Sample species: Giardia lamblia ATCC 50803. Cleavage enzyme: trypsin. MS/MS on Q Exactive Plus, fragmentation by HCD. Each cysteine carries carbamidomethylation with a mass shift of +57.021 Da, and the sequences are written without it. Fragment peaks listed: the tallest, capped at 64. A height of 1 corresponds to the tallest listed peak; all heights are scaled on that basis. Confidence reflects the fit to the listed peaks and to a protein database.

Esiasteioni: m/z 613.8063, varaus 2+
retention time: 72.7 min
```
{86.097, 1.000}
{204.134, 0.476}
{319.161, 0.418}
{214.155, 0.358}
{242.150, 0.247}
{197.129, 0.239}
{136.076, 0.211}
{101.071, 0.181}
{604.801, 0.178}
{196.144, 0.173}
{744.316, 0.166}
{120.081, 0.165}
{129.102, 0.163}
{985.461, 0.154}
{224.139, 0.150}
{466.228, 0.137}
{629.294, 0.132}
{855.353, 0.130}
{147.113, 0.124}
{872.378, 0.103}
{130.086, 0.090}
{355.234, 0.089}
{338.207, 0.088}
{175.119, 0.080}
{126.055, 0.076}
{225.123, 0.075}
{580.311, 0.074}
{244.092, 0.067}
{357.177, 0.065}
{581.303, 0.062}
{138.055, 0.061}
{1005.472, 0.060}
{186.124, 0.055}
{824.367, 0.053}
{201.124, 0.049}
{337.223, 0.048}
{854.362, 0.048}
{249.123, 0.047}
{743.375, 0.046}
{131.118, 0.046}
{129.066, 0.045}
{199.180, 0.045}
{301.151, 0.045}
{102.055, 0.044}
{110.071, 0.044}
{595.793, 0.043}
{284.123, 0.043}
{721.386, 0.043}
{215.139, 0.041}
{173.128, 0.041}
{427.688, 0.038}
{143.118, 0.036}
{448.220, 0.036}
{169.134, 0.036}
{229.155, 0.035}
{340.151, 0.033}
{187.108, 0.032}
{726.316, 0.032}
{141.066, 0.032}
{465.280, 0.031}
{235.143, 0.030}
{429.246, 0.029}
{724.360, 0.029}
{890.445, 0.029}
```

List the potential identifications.
QLLQDYFN[Deamidated]GK
Confidence: 99%

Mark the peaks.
{"86.097": "Imm-L/I", "101.071": "a1", "120.081": "Imm-F", "129.102": "y1-H2O", "130.086": "y1-NH3", "136.076": "Imm-Y", "147.113": "y1", "186.124": "y2-H2O", "187.108": "y2-NH3", "204.134": "y2", "214.155": "a2", "224.139": "b2-H2O", "225.123": "b2-NH3", "242.150": "b2", "244.092": "internal-QD", "301.151": "y3-H2O", "319.161": "y3", "337.223": "b3-H2O", "338.207": "b3-NH3", "355.234": "b3", "357.177": "internal-LQD", "427.688": "y7-H2O^2+", "448.220": "y4-H2O", "465.280": "b4-H2O", "466.228": "y4", "580.311": "b5-H2O", "604.801": "parent-H2O^2+", "629.294": "y5", "726.316": "y6-H2O", "743.375": "b6-H2O", "744.316": "y6", "854.362": "y7-H2O", "855.353": "y7-NH3", "872.378": "y7", "890.445": "b7-H2O", "985.461": "y8", "1005.472": "b8-H2O"}

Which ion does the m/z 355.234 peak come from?
m/z 355.234 is b3: the first 3 residues (QLL), charge 1+.

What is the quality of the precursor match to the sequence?
The error is +0.1 ppm, given a calculated m/z of 613.8062.

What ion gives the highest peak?
m/z 86.097, ion Imm-L/I, the immonium ion of leucine or isoleucine.

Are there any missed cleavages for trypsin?
No, none.